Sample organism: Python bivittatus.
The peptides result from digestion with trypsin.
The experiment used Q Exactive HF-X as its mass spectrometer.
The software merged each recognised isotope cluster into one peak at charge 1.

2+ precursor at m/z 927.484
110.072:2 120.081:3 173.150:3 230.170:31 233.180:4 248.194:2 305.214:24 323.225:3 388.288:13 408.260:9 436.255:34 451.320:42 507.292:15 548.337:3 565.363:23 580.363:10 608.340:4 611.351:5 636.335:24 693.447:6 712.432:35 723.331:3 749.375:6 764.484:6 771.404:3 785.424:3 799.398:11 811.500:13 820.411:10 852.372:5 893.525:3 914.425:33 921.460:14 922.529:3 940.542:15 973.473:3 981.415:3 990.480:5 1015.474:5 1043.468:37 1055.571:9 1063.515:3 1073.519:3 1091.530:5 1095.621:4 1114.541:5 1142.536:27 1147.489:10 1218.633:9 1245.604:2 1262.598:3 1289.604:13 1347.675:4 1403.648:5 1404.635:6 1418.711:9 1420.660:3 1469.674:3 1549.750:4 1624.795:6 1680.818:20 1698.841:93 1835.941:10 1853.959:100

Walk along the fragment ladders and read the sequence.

Precursor (2+) at m/z 927.484: neutral mass 1852.953 Da.

y series, read from the C-terminus, beginning at water plus a proton (19.018):
y1 451.320: +432.302 = K(+304.21)
y2 565.363: +114.043 = N
y3 712.432: +147.069 = F
y4 811.500: +99.068 = V
y5 940.542: +129.042 = E
y6 1055.571: +115.029 = D
y7 1218.633: +163.062 = Y
y8 1347.675: +129.042 = E
y9 1418.711: +71.036 = A
From the end of the y ladder to the whole peptide (MH+): 435.25 = M with the terminal +304.21

Stepping through the b ions from the N-terminus, beginning from a proton (1.007):
b1 436.255: +435.248 = M with the terminal +304.21
b2 507.292: +71.037 = A
b3 636.335: +129.043 = E
b4 799.398: +163.063 = Y
b5 914.425: +115.027 = D
b6 1043.468: +129.043 = E
b7 1142.536: +99.068 = V
b8 1289.604: +147.068 = F
b9 1403.648: +114.044 = N
Difference between MH+ less water and the last b ion: 432.30 = K(+304.21)

The match is the peptide [+304.2071]-MAEYDEVFNK[+304.2071]. Its calculated mass is 1852.953 Da.

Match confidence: 0.99
Marked peaks:
immonium F 120.081
intact tag 305.214
a1 408.260
b1 436.255
y1 451.320
b2 507.292
y2-NH3 548.337
y2 565.363
a3 608.340
b3 636.335
y3 712.432
a4 771.404
b4 799.398
y4 811.500
b5 914.425
y5-H2O 922.529
y5 940.542
a6 1015.474
b6 1043.468
y6 1055.571
a7 1114.541
b7 1142.536
y7 1218.633
b8 1289.604
y8 1347.675
b9 1403.648
y9 1418.711
precursor 1853.959